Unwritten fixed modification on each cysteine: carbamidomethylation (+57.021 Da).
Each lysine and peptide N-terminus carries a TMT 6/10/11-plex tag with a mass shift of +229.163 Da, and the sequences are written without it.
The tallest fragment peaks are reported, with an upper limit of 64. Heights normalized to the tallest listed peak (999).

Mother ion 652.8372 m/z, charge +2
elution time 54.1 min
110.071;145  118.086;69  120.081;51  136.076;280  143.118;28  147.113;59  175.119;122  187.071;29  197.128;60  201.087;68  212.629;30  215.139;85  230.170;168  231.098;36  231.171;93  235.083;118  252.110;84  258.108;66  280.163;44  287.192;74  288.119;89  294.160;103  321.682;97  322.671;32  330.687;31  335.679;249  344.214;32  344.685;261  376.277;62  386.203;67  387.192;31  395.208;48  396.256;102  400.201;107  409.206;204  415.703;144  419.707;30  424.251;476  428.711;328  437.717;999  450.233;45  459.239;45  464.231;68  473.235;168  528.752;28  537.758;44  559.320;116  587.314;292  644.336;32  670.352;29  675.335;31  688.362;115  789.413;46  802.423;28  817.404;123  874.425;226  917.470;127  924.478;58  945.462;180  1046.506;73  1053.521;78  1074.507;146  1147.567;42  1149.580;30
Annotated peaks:
y1 +V	118.086
y2 +L	231.171
b1 +G	287.192
b2 +H	424.251
b3 +Y	587.314
b4 +T	688.362
b5 +E	817.404
b5 2+	409.206
b6 +G	874.425
b6 2+	437.717
b7 +A	945.462
b7 2+	473.235
b8 +E	1074.507
b8 2+	537.758
b4-H2O	670.352
b5-H2O 2+	400.201
b6-H2O 2+	428.711
b7-H2O 2+	464.231
b8-H2O 2+	528.752
a2	396.256
a3	559.320
a5	789.413
a7	917.470
a8	1046.506
int EG	187.071
int AE	201.087
int TE	231.098
int EGA	258.108
int TEG	288.119
Imm-H	110.071
Imm-Y	136.076
intact tag	230.170
Assignment: GHYTEGAELV 99%
Mods: only the fixed ones; Mass error: -1.0 ppm; Share of listed intensity explained: 69%; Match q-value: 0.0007; Observed mass: 1303.660 Da; Cleavage: one end was not made by the enzyme; Order taken from the database: none

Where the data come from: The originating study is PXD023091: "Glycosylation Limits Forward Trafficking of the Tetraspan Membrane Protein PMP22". The sample material stems from Homo sapiens. Sample details: strain: HEK293; material: cell lysate; treatment: anti-myc co-immunoprecipitation (PMP22 bait); extract: anti-myc immunoprecipitate; method: TMT 6-plex, MudPIT LC-MS/MS. Enzyme used for proteolysis: trypsin. Fragmentation type: HCD.